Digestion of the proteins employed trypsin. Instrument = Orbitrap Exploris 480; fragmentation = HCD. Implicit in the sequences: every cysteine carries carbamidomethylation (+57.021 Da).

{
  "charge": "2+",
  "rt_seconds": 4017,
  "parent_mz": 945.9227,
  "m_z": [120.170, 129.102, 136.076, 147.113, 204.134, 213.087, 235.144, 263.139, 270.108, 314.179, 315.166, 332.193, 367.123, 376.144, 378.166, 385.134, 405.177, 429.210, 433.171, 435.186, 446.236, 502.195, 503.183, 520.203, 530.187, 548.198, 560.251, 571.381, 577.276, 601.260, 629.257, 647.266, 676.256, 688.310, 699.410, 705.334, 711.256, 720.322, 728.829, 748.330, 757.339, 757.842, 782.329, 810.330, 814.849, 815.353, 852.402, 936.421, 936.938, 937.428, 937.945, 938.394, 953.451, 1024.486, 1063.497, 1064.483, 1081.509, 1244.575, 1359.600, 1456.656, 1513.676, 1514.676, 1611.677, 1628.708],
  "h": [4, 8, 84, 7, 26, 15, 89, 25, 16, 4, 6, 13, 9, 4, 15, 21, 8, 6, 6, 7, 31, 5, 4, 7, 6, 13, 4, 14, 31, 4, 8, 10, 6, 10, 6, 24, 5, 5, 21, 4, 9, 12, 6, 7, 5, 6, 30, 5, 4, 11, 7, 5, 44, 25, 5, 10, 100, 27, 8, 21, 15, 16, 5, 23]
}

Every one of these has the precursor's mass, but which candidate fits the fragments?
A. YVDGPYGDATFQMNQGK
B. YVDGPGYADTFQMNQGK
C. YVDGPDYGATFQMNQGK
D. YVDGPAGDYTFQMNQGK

It's C: YVDGPDYGATFQMNQGK. Matched b and y ions per candidate: 20 for A, 19 for B, 24 for C and 19 for D.

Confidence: 99%
Fragment ions: 129.102 -> y(1)-H2O | 136.076 -> imm(Y) | 147.113 -> y(1) | 204.134 -> y(2) | 213.087 -> int. PD | 235.144 -> a(2) | 263.139 -> b(2) | 270.108 -> int. DGP | 314.179 -> y(3)-H2O | 315.166 -> y(3)-NH3 | 332.193 -> y(3) | 378.166 -> b(3) | 385.134 -> int. DGPD | 429.210 -> y(4)-NH3 | 433.171 -> int. GPDY | 435.186 -> b(4) | 446.236 -> y(4) | 560.251 -> y(5)-NH3 | 577.276 -> y(5) | 629.257 -> b(6)-H2O | 647.266 -> b(6) | 688.310 -> y(6)-NH3 | 705.334 -> y(6) | 720.322 -> y(13)-NH3^2 | 728.829 -> y(13)^2 | 748.330 -> y(14)-H2O^2 | 757.339 -> y(14)^2 | 757.842 -> y(14)^2 M+1 | 810.330 -> b(7) | 814.849 -> y(15)^2 | 815.353 -> y(15)^2 M+1 | 852.402 -> y(7) | 936.421 -> y(8)-NH3 | 938.394 -> b(9) | 953.451 -> y(8) | 1024.486 -> y(9) | 1063.497 -> y(10)-H2O | 1064.483 -> y(10)-NH3 | 1081.509 -> y(10) | 1244.575 -> y(11) | 1359.600 -> y(12) | 1456.656 -> y(13) | 1513.676 -> y(14) | 1514.676 -> y(14) M+1 | 1611.677 -> y(15)-NH3 | 1628.708 -> y(15)